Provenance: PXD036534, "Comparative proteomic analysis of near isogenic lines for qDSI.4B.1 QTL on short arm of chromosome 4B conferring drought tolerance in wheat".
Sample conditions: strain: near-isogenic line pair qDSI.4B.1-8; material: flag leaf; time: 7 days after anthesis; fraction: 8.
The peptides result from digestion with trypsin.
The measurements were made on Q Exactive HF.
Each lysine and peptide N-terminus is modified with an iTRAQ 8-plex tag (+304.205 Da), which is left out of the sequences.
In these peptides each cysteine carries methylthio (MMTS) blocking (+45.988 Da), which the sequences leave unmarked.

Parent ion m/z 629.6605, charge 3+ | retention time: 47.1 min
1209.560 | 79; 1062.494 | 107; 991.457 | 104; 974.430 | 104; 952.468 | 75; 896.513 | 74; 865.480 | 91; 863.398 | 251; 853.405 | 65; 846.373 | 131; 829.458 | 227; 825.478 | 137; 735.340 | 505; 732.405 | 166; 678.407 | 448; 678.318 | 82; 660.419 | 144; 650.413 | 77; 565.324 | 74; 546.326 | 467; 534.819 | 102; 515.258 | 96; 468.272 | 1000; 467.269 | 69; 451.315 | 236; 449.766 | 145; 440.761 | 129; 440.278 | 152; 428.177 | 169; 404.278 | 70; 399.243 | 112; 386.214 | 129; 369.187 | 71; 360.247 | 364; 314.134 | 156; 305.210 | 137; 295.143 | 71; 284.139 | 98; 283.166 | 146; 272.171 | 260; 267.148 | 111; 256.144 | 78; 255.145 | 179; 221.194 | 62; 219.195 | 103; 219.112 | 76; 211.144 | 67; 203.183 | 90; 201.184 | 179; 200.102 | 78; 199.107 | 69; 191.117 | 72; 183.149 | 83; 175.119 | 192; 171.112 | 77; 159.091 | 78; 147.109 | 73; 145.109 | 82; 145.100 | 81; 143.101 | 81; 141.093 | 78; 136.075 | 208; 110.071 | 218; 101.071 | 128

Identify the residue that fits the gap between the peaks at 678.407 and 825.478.
Gap: 147.071 | Match: phenylalanine (F) | Residue mass: 147.068

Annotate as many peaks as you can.
175.119 (y1 +R), 272.171 (y2 +P), 386.214 (y3 +N), 515.258 (y4 +E), 678.318 (y5 +Y), 735.340 (y6 +G), 863.398 (y7 +Q), 991.457 (y8 +Q), 1062.494 (y9 +A), 1209.560 (y10 +F), 468.272 (b1 +Y), 565.324 (b2 +P), 678.407 (b3 +I), 825.478 (b4 +F), 896.513 (b5 +A), 255.145 (y2-NH3), 369.187 (y3-NH3), 846.373 (y7-NH3), 974.430 (y8-NH3), 440.278 (a1), 650.413 (a3), 183.149 (internal-PI-CO), 191.117 (internal-FA-CO), 200.102 (internal-AQ), 211.144 (internal-PI), 219.112 (internal-FA), 101.071 (imm. Q), 136.075 (imm. Y), 305.210 (tag ion)

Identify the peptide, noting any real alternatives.
YPIFAQQGYENPR - 99%

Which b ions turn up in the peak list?
b1, b2, b3, b4 and b5.